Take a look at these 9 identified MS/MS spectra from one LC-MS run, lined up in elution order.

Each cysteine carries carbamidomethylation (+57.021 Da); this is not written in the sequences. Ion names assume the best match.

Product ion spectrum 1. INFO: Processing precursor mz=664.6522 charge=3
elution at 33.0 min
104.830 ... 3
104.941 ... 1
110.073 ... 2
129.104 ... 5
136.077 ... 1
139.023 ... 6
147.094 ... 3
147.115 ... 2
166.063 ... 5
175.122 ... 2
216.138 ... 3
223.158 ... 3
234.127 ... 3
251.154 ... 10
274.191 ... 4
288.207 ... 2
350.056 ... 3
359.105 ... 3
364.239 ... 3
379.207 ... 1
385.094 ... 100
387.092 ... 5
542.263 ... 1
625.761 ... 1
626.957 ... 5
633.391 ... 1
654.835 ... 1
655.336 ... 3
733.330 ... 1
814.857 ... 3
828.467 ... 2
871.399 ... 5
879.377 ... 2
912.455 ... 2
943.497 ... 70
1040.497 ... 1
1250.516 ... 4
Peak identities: 110.073 imm. H, 129.104 y(1)-H2O, 136.077 imm. Y, 147.115 y(1), 223.158 a(2), 251.154 b(2), 364.239 b(3), 379.207 y(3), 625.761 y(10)++, 626.957 y(15)+++, 733.330 y(12)++, 814.857 y(13)++, 871.399 y(14)++, 879.377 y(7), 1250.516 y(10)
Best candidate: IHLYSKPNCPQCDMTK, fairly confident
Calculated monoisotopic mass: 1990.9063 Da

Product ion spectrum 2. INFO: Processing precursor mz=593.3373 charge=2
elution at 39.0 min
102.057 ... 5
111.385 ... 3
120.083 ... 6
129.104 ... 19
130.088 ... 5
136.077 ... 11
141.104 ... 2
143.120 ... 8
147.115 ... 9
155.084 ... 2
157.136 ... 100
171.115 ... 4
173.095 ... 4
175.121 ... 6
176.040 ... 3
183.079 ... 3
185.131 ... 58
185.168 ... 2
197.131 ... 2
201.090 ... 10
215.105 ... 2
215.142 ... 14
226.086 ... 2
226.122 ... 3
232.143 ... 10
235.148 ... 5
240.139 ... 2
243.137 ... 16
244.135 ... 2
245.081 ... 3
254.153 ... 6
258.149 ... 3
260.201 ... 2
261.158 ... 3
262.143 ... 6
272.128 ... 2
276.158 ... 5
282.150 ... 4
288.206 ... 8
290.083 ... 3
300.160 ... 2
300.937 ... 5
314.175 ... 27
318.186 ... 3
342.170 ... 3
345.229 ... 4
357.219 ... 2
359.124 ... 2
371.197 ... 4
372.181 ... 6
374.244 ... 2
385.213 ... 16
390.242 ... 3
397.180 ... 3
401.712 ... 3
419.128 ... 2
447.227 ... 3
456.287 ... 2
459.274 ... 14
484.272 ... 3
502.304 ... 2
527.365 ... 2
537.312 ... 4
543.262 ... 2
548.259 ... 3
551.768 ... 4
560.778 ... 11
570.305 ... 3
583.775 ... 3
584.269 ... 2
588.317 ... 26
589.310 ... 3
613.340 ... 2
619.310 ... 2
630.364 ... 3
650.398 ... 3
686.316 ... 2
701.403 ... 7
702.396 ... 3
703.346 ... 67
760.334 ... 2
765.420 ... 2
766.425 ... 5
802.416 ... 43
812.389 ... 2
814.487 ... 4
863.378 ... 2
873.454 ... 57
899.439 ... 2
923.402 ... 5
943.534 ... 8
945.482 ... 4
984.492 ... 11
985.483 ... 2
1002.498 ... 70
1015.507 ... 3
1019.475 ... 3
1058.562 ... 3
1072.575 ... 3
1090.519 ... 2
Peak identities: 102.057 imm. E, 129.104 y(1)-H2O, 130.088 y(1)-NH3, 147.115 y(1), 215.142 a(2), 243.137 b(2), 244.135 y(2)-NH3, 261.158 y(2), 357.219 y(3)-NH3, 372.181 b(3), 374.244 y(3), 502.304 y(4), 613.340 y(5)-NH3, 630.364 y(5), 701.403 y(6), 814.487 y(7), 943.534 y(8), 1072.575 y(9)
Best candidate: IEELAQQLNK, fairly confident
Calculated monoisotopic mass: 1184.6401 Da

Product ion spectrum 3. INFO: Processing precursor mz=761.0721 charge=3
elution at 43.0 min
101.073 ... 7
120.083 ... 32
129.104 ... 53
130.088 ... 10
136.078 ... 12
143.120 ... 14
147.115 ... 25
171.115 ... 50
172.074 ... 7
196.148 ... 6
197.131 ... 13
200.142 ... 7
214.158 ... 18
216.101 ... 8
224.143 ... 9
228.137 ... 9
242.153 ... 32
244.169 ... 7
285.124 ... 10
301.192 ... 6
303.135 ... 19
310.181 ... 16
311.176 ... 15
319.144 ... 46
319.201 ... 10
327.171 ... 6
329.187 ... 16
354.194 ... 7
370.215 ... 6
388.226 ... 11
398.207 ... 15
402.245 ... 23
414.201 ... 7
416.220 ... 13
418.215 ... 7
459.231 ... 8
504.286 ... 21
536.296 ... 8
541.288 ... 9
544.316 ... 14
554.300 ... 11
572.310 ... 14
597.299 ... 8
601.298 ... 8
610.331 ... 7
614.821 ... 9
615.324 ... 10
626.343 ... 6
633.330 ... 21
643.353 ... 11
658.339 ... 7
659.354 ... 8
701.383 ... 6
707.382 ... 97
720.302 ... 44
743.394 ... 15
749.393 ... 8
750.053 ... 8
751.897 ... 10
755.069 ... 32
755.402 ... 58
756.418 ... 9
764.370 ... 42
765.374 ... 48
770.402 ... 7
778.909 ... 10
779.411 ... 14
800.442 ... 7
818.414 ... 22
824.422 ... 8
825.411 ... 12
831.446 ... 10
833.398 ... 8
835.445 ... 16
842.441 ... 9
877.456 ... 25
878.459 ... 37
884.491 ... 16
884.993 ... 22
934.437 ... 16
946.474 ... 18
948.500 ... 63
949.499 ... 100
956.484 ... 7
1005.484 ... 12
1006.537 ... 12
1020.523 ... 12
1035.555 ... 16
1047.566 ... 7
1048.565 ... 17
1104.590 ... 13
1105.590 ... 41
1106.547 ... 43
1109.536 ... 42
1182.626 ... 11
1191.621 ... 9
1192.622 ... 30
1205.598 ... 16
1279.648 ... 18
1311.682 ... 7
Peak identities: 101.073 a(1), 120.083 imm. F, 129.104 y(1)-H2O, 130.088 y(1)-NH3, 136.078 imm. Y, 147.115 y(1), 214.158 a(2), 224.143 b(2)-H2O, 242.153 b(2), 310.181 y(2), 354.194 y(7)++, 398.207 int PSGGV, 418.215 y(8)++, 541.288 b(9)-H2O++, 597.299 b(5)-NH3, 610.331 y(6), 614.821 b(10)-H2O++, 615.324 b(10)-NH3++, 658.339 b(11)-H2O++, 707.382 y(7), 755.069 precursor-H2O+++, 755.402 precursor-NH3+++, 778.909 b(13)-H2O++, 779.411 b(13)-NH3++, 818.414 y(8)-NH3, 824.422 b(7)-H2O, 825.411 b(7)-NH3, 835.445 y(8), 842.441 b(7), 948.500 y(9), 956.484 y(17)++, 1020.523 y(18)++, 1035.555 y(10), 1182.626 y(11), 1311.682 y(12)
Best candidate: QLKEDEVKEFSIQPSGGVYK, confident
Calculated monoisotopic mass: 2280.1638 Da
Looks chimeric with: LGASSGVAIMEGQTAK (2+), giving 171.115 b(2), 319.201 y(3), 329.187 b(4), 416.220 b(5), 504.286 y(5), 572.310 b(7), 633.330 y(6), 643.353 b(8), 764.370 y(7), 877.456 y(8), 1047.566 y(10), 1104.590 y(11), 1191.621 y(12)

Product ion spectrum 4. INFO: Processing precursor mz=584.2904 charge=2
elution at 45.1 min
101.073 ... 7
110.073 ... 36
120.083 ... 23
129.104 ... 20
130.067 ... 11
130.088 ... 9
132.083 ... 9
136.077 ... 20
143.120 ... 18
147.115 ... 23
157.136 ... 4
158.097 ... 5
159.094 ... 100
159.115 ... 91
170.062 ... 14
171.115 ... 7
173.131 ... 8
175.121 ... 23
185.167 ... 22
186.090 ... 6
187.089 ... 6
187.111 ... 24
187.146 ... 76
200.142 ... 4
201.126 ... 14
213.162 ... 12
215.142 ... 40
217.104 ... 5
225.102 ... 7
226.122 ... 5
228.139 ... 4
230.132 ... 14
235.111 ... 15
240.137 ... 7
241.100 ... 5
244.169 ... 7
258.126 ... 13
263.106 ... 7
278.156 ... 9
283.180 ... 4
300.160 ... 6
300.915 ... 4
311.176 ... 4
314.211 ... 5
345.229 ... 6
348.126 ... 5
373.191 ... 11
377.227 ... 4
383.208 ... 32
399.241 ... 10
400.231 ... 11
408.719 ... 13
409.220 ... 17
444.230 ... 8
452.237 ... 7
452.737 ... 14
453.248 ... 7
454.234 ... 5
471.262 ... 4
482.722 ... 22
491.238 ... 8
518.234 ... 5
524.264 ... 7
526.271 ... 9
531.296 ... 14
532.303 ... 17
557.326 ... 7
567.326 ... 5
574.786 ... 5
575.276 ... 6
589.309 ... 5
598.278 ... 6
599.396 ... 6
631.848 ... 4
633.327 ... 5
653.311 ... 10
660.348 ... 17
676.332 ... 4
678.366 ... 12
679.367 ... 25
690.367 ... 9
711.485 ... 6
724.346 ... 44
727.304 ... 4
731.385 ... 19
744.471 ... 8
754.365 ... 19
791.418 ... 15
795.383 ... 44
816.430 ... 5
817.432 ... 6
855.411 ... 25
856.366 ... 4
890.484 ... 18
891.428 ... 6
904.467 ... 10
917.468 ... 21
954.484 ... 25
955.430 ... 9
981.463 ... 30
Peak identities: 129.104 y(1)-H2O, 130.088 y(1)-NH3, 147.115 y(1), 159.094 imm. W, 159.115 a(2), 187.111 b(2), 278.156 y(2), 348.126 int AEM(+15.99), 373.191 b(3), 377.227 y(3), 444.230 b(4), 482.722 y(8)-NH3++, 491.238 y(8)++, 524.264 y(4), 575.276 precursor-H2O++, 589.309 y(5)-CH4SO, 653.311 y(5), 660.348 y(6)-CH4SO, 724.346 y(6), 731.385 y(7)-CH4SO, 795.383 y(7), 917.468 y(8)-CH4SO, 981.463 y(8)
Best candidate: SVWAAEM(+15.99)VMK, confident
Calculated monoisotopic mass: 1166.5464 Da

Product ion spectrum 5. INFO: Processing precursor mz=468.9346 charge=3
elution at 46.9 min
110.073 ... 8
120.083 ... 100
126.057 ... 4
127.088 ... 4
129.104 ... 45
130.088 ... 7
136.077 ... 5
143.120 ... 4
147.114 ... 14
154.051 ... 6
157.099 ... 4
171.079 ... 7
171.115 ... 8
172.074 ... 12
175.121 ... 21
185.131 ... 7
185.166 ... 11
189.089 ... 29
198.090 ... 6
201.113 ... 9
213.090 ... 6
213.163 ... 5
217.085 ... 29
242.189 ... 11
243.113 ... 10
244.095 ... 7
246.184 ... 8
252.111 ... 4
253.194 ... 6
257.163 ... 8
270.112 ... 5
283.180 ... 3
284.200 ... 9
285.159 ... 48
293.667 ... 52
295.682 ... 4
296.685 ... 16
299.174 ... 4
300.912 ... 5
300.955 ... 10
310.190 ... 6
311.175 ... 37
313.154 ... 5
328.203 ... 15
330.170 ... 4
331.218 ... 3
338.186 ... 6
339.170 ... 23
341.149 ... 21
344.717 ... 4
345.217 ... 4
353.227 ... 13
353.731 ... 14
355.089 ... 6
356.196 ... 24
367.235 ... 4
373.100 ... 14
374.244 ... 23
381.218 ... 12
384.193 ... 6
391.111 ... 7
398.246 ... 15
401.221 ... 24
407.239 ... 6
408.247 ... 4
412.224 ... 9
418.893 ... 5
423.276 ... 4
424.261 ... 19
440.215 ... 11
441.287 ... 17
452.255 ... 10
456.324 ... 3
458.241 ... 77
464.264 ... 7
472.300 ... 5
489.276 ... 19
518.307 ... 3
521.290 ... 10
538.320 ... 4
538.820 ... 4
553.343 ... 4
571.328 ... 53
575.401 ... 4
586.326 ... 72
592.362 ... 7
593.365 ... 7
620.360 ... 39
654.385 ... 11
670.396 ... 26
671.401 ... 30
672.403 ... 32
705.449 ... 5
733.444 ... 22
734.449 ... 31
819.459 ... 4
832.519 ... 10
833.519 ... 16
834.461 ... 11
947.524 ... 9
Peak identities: 120.083 imm. F, 129.104 y(1)-H2O, 130.088 y(1)-NH3, 147.114 y(1), 189.089 a(2), 217.085 b(2), 244.095 int DGA, 246.184 y(2), 270.112 int PDG, 293.667 y(6)++, 330.170 b(3), 341.149 int PDGA, 374.244 y(4), 456.324 int IKIT, 489.276 y(5), 538.320 y(10)++, 538.820 y(10)++ M+1, 553.343 b(5)-H2O, 586.326 y(6), 654.385 b(6)-H2O, 672.403 b(6), 819.459 b(7), 947.524 y(9)
Best candidate: SEIKITFPDGAVK, confident
Calculated monoisotopic mass: 1403.7660 Da
Looks chimeric with: GVLHNVIVLGPER (3+), giving 157.099 b(2), 175.121 y(1), 401.221 y(3), 458.241 y(4), 521.290 b(5), 571.328 y(5), 620.360 b(6), 670.396 y(6), 733.444 b(7), 832.519 b(8)

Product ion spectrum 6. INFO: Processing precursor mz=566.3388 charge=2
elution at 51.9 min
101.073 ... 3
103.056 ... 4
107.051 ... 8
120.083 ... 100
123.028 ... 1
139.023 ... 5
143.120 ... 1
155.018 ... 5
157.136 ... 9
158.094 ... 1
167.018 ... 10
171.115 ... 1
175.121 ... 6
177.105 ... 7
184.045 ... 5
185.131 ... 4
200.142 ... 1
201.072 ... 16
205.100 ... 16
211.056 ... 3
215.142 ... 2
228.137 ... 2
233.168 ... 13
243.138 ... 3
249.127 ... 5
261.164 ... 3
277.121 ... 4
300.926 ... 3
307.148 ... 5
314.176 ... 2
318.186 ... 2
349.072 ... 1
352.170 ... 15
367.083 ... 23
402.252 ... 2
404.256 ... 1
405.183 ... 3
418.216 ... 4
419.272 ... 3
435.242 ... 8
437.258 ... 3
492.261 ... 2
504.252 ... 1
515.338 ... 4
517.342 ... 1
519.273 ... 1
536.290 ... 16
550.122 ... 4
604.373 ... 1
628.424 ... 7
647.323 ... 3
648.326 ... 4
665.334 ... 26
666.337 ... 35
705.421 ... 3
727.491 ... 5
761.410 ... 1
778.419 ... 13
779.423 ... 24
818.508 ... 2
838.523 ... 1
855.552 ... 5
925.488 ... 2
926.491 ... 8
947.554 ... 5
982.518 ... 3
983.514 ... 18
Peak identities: 101.073 imm. Q, 120.083 imm. F, 158.094 y(1)-NH3, 175.121 y(1), 249.127 a(2), 277.121 b(2), 402.252 y(3), 405.183 b(3), 504.252 b(4), 515.338 y(4), 628.424 y(5), 727.491 y(6), 838.523 y(7)-NH3, 855.552 y(7)
Best candidate: FEQVILNIR, fairly confident
Calculated monoisotopic mass: 1130.6448 Da
Looks chimeric with: FGFIETPYR (2+), giving 205.100 b(2), 352.170 b(3), 435.242 y(3), 536.290 y(4), 665.334 y(5), 778.419 y(6), 925.488 y(7), 982.518 y(8)

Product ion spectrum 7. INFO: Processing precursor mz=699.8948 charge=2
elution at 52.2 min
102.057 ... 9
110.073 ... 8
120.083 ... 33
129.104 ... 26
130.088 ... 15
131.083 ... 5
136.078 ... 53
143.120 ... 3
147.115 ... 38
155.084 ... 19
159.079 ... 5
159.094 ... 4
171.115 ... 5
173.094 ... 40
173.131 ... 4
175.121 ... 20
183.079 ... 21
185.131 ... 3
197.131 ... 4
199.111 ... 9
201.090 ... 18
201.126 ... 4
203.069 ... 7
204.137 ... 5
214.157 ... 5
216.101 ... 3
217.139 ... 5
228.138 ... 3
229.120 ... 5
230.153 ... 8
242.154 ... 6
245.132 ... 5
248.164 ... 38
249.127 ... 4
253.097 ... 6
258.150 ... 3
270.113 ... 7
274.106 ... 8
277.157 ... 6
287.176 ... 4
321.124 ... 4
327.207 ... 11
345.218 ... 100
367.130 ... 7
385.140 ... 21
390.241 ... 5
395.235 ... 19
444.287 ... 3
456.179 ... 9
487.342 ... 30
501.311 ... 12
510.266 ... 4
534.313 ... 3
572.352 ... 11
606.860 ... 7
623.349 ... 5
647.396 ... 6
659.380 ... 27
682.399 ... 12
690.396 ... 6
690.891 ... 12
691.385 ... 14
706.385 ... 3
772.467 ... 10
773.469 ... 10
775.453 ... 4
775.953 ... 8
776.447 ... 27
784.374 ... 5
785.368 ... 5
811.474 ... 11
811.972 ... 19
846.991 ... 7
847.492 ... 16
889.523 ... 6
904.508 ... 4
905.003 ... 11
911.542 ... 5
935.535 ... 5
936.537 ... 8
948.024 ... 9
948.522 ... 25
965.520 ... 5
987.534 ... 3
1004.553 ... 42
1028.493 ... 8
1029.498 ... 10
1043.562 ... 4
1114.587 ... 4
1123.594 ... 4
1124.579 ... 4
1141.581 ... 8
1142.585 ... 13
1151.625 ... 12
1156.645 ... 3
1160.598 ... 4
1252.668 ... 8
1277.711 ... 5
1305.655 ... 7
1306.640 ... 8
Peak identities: 102.057 imm. E, 120.083 imm. F, 129.104 y(1)-H2O, 130.088 y(1)-NH3, 136.078 imm. Y, 147.115 y(1), 230.153 y(2)-H2O, 248.164 y(2), 395.235 y(3), 510.266 y(4), 534.313 b(4), 623.349 y(5), 647.396 b(5), 690.891 precursor-H2O++, 691.385 precursor-NH3++, 776.447 b(6), 889.523 b(7), 987.534 b(8)-NH3, 1004.553 b(8), 1151.625 b(9), 1252.668 b(10)
Best candidate: RLTYLELDFTK, confident
Calculated monoisotopic mass: 1397.7555 Da
Looks chimeric with: EASDAATRPFIYLSAGVPTK (3+), giving 201.090 b(2), 345.218 y(3), 444.287 y(4), 501.311 y(5), 572.352 y(6), 659.380 y(7), 772.467 y(8), 935.535 y(9)

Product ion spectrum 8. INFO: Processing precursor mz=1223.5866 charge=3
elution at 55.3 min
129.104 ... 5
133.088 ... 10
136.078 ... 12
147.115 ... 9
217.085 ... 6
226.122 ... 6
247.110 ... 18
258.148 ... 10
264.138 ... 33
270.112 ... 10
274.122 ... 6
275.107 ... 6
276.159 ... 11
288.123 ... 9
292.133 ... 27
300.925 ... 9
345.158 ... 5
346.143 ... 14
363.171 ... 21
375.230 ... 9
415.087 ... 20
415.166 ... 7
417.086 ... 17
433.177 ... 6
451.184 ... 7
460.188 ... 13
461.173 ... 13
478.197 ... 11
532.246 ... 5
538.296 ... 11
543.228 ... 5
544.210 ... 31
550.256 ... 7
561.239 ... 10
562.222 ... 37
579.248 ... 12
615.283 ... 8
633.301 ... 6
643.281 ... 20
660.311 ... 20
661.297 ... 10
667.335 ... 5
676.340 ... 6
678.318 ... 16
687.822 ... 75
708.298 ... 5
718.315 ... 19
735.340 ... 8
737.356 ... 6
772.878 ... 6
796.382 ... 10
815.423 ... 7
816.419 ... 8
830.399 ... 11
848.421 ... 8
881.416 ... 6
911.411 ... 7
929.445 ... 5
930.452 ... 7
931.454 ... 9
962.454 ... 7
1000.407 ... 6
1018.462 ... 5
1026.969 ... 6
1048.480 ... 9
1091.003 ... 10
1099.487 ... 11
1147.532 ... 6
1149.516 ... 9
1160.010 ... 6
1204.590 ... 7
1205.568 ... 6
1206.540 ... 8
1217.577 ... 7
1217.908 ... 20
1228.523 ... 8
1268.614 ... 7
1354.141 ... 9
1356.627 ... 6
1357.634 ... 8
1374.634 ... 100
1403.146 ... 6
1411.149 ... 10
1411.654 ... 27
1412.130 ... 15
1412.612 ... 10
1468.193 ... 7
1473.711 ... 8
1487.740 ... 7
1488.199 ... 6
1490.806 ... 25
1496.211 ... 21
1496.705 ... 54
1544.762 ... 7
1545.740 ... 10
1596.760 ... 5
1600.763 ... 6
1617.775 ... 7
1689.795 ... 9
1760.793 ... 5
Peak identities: 129.104 y(1)-H2O, 136.078 imm. Y, 147.115 y(1), 217.085 int DT, 226.122 int PQ, 258.148 y(2)-H2O, 264.138 a(2), 270.112 int ADT-H2O, 274.122 b(2)-H2O, 275.107 b(2)-NH3, 276.159 y(2), 288.123 int ADT, 292.133 b(2), 345.158 b(3)-H2O, 346.143 b(3)-NH3, 363.171 b(3), 375.230 y(3), 415.166 int NGDQ, 460.188 b(4)-H2O, 461.173 b(4)-NH3, 478.197 b(4), 538.296 y(4), 561.239 b(5)-H2O, 562.222 b(5)-NH3, 579.248 b(5), 660.311 b(6)-H2O, 661.297 b(6)-NH3, 667.335 y(5), 678.318 b(6), 687.822 y(11)++, 718.315 b(7)-NH3, 735.340 b(7), 737.356 y(12)++, 772.878 y(13)++, 796.382 y(6), 830.399 b(8)-H2O, 848.421 b(8), 911.411 y(7), 962.454 b(9), 1048.480 y(8), 1091.003 y(18)++, 1147.532 y(19)++, 1149.516 y(9), 1217.577 precursor-H2O+++, 1217.908 precursor-NH3+++, 1354.141 y(23)++, 1356.627 y(11)-H2O, 1357.634 b(13)-H2O, 1374.634 y(11), 1411.149 y(24)++, 1411.654 y(24)++ M+1, 1473.711 y(12), 1496.211 y(26)++, 1496.705 y(26)++ M+1, 1544.762 y(13), 1545.740 y(27)++, 1600.763 b(15)-NH3, 1617.775 b(15), 1760.793 y(15)
Best candidate: QYADTVGLNGDQLLEQYTDAVPQTHDEEYVEK, confident
Calculated monoisotopic mass: 3667.6802 Da

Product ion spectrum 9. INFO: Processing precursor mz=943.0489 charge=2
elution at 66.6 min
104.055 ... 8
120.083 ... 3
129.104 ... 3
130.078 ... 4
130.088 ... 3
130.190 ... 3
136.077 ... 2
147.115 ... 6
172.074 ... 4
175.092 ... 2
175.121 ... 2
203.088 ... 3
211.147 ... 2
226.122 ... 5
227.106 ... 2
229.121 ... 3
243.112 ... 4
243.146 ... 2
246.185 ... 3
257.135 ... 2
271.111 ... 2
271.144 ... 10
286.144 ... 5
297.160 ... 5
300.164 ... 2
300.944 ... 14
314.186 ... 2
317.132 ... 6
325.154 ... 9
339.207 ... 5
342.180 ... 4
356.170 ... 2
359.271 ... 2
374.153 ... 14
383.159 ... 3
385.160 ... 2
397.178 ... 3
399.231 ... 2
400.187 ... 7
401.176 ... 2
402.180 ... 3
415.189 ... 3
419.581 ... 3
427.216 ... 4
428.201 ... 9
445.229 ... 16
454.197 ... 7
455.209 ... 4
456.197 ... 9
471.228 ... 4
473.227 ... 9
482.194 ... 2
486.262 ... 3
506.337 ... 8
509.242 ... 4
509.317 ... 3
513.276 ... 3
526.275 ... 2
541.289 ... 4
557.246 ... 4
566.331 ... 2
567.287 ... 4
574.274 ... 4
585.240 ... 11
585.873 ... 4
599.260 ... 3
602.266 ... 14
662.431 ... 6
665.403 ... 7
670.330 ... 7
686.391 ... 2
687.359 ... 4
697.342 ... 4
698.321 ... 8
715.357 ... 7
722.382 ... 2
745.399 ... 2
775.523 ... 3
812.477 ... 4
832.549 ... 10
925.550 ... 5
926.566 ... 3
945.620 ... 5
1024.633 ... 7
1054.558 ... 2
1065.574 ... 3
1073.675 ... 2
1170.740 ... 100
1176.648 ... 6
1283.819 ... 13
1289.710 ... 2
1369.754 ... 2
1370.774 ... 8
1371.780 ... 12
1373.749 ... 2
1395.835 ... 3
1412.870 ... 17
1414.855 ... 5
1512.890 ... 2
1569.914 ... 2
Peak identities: 104.055 imm. M, 120.083 imm. F, 129.104 y(1)-H2O, 130.088 y(1)-NH3, 147.115 y(1), 172.074 int NG, 175.092 a(2), 203.088 b(2), 211.147 int IP, 226.122 int PQ, 229.121 int VE, 243.112 int ANG, 246.185 y(2), 271.144 int NGV, 286.144 int GVE, 317.132 b(3), 339.207 int IPQ, 342.180 int ANGV, 359.271 y(3), 374.153 b(4), 399.231 int GVEI, 400.187 int NGVE, 445.229 a(5), 455.209 b(5)-H2O, 456.197 b(5)-NH3, 473.227 b(5), 506.337 y(4), 509.317 int PQLGL, 574.274 a(6), 585.240 b(6)-NH3, 585.873 y(11)++, 602.266 b(6), 662.431 y(6), 687.359 a(7), 697.342 b(7)-H2O, 698.321 b(7)-NH3, 715.357 b(7), 775.523 y(7), 832.549 y(8), 945.620 y(9), 1073.675 y(10), 1170.740 y(11), 1283.819 y(12), 1395.835 y(13)-NH3, 1412.870 y(13)
Best candidate: MANGVEIPQLGLGVFLVK, confident
Calculated monoisotopic mass: 1884.0543 Da

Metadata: The sample: material: bacterial cells; medium: meat simulation medium; time: exponential growth phase. Proteolytic enzyme: trypsin. The measurements used Q Exactive HF-X as the mass spectrometer and HCD for fragmentation.